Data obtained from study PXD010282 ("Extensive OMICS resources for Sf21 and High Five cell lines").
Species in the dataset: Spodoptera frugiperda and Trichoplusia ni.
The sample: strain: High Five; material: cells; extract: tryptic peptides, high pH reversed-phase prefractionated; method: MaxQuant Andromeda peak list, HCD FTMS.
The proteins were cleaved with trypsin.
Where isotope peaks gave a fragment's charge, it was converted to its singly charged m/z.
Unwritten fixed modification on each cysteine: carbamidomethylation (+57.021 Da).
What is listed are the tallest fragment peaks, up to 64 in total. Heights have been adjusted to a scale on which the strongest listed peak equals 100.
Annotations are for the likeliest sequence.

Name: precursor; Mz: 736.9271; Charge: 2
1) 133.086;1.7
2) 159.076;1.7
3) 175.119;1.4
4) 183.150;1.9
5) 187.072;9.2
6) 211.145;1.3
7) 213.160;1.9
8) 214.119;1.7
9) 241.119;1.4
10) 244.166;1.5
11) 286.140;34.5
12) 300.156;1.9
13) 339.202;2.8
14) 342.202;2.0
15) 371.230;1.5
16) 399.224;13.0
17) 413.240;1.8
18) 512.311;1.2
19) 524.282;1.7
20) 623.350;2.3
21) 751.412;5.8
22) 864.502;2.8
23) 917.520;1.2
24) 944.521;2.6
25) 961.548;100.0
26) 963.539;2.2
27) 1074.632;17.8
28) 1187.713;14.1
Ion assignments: 159.08 -> a2 | 175.12 -> y1 | 183.15 -> internal LP-CO | 187.07 -> b2 | 211.15 -> internal LP | 213.16 -> internal VL | 286.14 -> b3 | 339.20 -> internal PIQ | 371.23 -> a4 | 399.22 -> b4 | 512.31 -> b5 | 524.28 -> y4 | 623.35 -> y5 | 751.41 -> y6 | 864.50 -> y7 | 944.52 -> y8-NH3 | 961.55 -> y8 | 1074.63 -> y9 | 1187.71 -> y10
Match: DAVLLPIQVTFTR (high)
Mods: none | Elemental formula: C68H113N17O19 | Theoretical neutral mass: 1471.8399 Da | Mass error: -0.1 ppm | Matched intensity: 93% | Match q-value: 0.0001 | Observed mass: 1471.840 Da | Order not fixed by the main ion series: D1-A2, T10-T12